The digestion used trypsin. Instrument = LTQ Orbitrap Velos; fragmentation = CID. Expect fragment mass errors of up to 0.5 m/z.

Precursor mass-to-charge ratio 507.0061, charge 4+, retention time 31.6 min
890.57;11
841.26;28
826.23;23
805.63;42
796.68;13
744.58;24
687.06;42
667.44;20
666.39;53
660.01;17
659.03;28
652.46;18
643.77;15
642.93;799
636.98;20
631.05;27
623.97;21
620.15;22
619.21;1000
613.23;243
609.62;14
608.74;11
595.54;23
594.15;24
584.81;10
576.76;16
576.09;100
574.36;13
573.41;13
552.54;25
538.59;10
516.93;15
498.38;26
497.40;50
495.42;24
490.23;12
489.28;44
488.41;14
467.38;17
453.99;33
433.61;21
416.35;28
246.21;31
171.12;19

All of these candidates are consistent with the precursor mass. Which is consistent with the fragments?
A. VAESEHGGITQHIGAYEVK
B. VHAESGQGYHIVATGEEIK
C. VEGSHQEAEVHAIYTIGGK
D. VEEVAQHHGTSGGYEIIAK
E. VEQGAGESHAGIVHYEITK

A, namely VAESEHGGITQHIGAYEVK. Matches (b and y ions) = 17 for A, 3 for B, 3 for C, 2 for D and 4 for E.

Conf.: near certain, 99%
Ion assignments:
m/z 246.21: y2+
m/z 576.09: y16+++
m/z 613.23: y17-H2O+++
m/z 619.21: y17+++
m/z 623.97: b12++
m/z 642.93: y18+++
m/z 666.39: y6+
m/z 667.44: y6+ 13C
m/z 687.06: y13++
m/z 744.58: b15++
m/z 826.23: b16++